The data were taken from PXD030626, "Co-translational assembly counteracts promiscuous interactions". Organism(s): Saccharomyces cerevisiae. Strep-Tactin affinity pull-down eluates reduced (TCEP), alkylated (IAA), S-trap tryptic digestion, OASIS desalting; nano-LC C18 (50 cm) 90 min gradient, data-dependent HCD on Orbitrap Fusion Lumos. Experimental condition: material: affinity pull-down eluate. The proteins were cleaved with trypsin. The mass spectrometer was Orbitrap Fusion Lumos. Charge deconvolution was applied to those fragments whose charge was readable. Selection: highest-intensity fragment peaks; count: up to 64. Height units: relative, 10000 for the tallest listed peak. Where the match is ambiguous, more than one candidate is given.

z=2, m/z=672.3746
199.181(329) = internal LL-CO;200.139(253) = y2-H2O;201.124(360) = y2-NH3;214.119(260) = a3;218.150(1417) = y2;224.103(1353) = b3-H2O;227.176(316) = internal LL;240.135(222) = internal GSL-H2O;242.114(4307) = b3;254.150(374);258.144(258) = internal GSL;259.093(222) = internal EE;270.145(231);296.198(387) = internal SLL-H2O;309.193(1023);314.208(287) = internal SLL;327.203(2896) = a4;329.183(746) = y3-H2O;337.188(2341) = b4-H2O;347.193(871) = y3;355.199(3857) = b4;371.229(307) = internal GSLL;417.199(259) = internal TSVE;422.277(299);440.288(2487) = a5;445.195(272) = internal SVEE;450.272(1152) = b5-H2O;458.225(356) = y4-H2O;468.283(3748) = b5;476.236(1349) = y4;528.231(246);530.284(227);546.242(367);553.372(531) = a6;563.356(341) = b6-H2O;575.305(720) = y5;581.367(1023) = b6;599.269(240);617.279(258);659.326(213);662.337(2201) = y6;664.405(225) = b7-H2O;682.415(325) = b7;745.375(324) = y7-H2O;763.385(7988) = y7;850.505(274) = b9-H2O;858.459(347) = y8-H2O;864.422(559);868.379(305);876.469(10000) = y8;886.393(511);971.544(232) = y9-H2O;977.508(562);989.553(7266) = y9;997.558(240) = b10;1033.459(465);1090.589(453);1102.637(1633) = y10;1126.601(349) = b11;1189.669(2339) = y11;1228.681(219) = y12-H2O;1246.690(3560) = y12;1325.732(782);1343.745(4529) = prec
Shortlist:
- PGSLLITSVEEAK (99%)
Precursor mass error: +0.2 ppm; Intensity explained: 91%; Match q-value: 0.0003; From protein: Urea amidolyase (DUR1,2, P32528); Taxon: Saccharomyces cerevisiae; Precursor neutral mass: 1342.735 Da